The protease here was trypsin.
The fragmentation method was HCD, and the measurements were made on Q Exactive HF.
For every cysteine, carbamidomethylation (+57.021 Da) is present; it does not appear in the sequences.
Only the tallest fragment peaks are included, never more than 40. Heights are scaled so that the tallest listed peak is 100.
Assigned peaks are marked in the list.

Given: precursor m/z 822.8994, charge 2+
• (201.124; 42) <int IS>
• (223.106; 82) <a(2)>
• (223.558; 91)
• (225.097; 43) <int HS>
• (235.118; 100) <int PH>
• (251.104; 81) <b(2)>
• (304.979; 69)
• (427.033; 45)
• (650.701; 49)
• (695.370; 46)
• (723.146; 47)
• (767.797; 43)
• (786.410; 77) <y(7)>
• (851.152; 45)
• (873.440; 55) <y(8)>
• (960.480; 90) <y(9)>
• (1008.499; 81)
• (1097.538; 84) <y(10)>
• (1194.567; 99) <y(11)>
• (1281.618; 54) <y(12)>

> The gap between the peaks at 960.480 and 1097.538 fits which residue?
Gap of 137.058 observed, consistent with residue mass 137.059 for histidine (H).

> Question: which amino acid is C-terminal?
That is arginine (R).

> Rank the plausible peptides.
SYISPHSSPSQTPTR
Estimated probability: 99%

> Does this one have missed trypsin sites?
No site was missed.

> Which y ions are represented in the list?
y7, y8, y9, y10, y11 and y12.

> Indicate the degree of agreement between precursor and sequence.
The deviation from the calculated m/z of 822.9025 is -3.7 ppm.

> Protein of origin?
Autophagy related 2B (Atg2b, A0A1Y7VNP1), residues 415 to 429.